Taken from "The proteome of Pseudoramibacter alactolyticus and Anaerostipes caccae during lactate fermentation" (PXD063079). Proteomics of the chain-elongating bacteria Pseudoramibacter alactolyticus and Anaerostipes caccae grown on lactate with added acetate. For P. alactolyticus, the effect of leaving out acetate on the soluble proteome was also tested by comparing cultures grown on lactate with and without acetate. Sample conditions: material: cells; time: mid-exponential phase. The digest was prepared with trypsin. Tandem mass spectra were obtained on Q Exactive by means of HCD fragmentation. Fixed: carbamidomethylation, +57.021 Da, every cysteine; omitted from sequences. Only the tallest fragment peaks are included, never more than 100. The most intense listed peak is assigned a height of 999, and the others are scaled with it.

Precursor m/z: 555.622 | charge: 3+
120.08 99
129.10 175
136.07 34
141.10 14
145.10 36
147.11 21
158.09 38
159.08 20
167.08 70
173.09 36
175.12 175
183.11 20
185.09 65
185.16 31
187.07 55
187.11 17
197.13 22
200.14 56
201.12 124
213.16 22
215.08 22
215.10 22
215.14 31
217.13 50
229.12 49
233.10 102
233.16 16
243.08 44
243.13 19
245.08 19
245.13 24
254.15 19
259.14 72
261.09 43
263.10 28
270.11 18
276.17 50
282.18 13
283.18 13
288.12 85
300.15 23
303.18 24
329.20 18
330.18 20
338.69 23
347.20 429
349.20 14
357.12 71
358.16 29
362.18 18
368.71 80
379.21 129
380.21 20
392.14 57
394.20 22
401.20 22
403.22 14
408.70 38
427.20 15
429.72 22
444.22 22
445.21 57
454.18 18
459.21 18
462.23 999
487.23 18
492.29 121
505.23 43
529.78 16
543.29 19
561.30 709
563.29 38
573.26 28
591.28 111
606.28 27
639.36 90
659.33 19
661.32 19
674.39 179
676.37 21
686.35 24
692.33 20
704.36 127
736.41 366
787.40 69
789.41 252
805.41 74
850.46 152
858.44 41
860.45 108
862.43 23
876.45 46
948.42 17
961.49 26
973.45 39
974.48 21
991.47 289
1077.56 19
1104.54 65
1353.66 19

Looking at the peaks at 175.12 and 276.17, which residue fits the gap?
The spacing comes out at 101.05. That corresponds to threonine (T), residue mass 101.05.

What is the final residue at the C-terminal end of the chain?
Arginine, written R.

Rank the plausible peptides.
AKFDELTADLVDATR (0.98)

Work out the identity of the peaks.
- 120.08: imm(F)
- 145.10: internal TA-28
- 158.09: y_1-17
- 159.08: internal AD-28
- 173.09: internal TA
- 175.12: y_1
- 183.11: b_2-17
- 185.16: internal LV-28
- 187.07: internal AD
- 187.11: internal VD-28
- 197.13: internal LT-18
- 200.14: b_2
- 201.12: internal DL-28
- 213.16: internal LV
- 215.10: internal VD
- 215.14: internal LT
- 229.12: internal DL
- 243.13: internal EL
- 245.08: internal DE
- 259.14: y_2-17
- 263.10: internal FD
- 270.11: internal TAD-18
- 276.17: y_2
- 288.12: internal TAD
- 300.15: internal ADL
- 329.20: b_3-18
- 330.18: b_3-17
- 347.20: b_3
- 358.16: internal DEL
- 392.14: internal FDE
- 394.20: b_7-18(2+)
- 401.20: internal LTAD
- 429.72: b_8-18(2+)
- 444.22: b_4-18
- 445.21: b_4-17
- 459.21: internal DELT
- 462.23: b_4
- 543.29: y_5-18
- 561.30: y_5
- 591.28: b_5
- 674.39: y_6
- 676.37: a_6
- 686.35: b_6-18
- 704.36: b_6
- 787.40: b_7-18
- 789.41: y_7
- 805.41: b_7
- 858.44: b_8-18
- 860.45: y_8
- 876.45: b_8
- 961.49: y_9
- 973.45: b_9-18
- 991.47: b_9
- 1104.54: b_10

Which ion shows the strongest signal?
At m/z 462.23 the ion is b_4, which denotes the first 4 residues (AKFD), charge 1+.

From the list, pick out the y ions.
y1, y2, y5, y6, y7, y8 and y9.

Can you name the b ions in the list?
b2, b3, b4, b5, b6, b7, b8, b9 and b10.

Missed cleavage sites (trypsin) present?
The chain stayed uncut after K2, which makes 1.